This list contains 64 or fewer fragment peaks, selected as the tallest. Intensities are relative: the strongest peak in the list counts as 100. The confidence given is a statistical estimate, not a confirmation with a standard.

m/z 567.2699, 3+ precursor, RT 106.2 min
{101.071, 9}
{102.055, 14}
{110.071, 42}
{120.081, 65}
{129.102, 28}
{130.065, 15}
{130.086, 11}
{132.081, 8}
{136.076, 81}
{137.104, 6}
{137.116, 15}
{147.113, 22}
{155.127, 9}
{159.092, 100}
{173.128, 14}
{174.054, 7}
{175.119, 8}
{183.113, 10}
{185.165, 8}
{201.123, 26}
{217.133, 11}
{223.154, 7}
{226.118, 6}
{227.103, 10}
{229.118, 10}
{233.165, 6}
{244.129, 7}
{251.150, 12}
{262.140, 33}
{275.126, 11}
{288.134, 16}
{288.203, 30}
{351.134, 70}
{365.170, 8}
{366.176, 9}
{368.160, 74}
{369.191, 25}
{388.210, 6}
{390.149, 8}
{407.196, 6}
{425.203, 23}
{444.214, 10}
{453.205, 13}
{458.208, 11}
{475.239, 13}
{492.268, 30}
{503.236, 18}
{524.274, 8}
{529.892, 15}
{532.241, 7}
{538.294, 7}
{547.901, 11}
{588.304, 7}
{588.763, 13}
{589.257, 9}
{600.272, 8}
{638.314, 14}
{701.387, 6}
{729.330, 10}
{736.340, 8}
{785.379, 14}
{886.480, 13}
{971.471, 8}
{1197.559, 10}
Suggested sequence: LDHHPEWFNVYN[Deamidated]K [99%]
PTMs: deamidation on N12
Formula: C80H106N20O22
Intensity explained: 55%
Protein: Pterin-4-alpha-carbinolamine dehydratase (PCBD1, P61457)
Protein's organism: Homo sapiens
Precursor neutral mass: 1698.788 Da
Order not fixed by the main ion series: L1-D2, P5-E6
Identified fragments: 147.113 -> y1; 262.140 -> y2; 425.203 -> y3; 524.274 -> y4; 638.314 -> y5; 785.379 -> y6; 971.471 -> y7; 1197.559 -> y9; 736.340 -> y11 2+; 229.118 -> b2; 366.176 -> b3; 503.236 -> b4; 729.330 -> b6; 365.170 -> b6 2+; 458.208 -> b7 2+; 588.763 -> b9 2+; 129.102 -> y1-H2O; 130.086 -> y1-NH3; 244.129 -> y2-H2O; 201.123 -> a2; 475.239 -> a4; 227.103 -> internal-PE; 275.126 -> internal-HH; 390.149 -> internal-DHH; 102.055 -> E immonium; 110.071 -> H immonium; 120.081 -> F immonium; 136.076 -> Y immonium; 159.092 -> W immonium

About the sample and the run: Sample: Homo sapiens. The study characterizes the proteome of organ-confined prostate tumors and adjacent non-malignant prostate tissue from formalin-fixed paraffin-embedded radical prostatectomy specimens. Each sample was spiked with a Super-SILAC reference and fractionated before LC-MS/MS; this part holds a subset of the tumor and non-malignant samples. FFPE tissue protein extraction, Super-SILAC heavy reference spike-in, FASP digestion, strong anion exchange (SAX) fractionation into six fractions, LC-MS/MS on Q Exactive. The proteins underwent trypsin digestion. The technique used to fragment the peptides was HCD.